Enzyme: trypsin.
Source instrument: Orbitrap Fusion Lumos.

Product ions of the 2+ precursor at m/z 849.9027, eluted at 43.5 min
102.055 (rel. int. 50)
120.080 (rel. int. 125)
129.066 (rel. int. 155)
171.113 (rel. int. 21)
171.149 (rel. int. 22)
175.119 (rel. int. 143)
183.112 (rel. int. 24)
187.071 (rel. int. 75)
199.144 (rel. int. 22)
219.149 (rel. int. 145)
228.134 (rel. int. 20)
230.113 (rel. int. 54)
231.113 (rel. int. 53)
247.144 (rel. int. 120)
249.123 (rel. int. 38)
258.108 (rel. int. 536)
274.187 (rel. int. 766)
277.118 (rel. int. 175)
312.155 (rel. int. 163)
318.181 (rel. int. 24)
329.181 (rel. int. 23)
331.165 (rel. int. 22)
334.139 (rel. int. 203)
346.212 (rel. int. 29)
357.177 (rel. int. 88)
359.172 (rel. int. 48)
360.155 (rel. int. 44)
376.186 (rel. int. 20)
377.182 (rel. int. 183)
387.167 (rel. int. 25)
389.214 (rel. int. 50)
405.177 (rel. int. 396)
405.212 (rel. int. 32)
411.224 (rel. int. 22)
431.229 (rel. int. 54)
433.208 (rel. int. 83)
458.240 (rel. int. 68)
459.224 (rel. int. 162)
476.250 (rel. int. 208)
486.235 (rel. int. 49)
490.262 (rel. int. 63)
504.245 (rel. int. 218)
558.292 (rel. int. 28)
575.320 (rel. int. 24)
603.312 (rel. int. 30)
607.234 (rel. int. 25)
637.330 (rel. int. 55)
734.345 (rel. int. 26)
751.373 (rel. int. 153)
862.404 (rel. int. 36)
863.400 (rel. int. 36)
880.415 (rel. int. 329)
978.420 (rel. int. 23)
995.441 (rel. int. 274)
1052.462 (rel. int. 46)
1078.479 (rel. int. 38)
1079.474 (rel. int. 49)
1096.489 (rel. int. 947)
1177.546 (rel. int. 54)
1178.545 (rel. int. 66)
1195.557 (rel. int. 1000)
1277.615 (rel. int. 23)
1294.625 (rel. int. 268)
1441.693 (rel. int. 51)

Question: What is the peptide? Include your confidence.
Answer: AGEFVVTDENFTDVR (99%)

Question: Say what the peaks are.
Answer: immonium E (102.055), immonium F (120.080), b2+ (129.066), int VV-CO (171.149), y1+ (175.119), int GE (187.071), int VV (199.144), int FV-CO (219.149), a3+ (230.113), int FT-H2O (231.113), int FV (247.144), int FT (249.123), b3+ (258.108), y2+ (274.187), int EF (277.118), int GEF (334.139), int FVV (346.212), int EFV (376.186), a4+ (377.182), b4-H2O+ (387.167), y3+ (389.214), b4+ (405.177), int GEFV (433.208), a5+ (476.250), b5-H2O+ (486.235), y4+ (490.262), b5+ (504.245), a6+ (575.320), b6+ (603.312), y5+ (637.330), y6-NH3+ (734.345), y6+ (751.373), y7-H2O+ (862.404), y7-H2O+ M+1 (863.400), y7+ (880.415), y8-NH3+ (978.420), y8+ (995.441), y9-H2O+ (1078.479), y9-H2O+ M+1 (1079.474), y9+ (1096.489), y10-H2O+ (1177.546), y10-H2O+ M+1 (1178.545), y10+ (1195.557), y11+ (1294.625), y12+ (1441.693)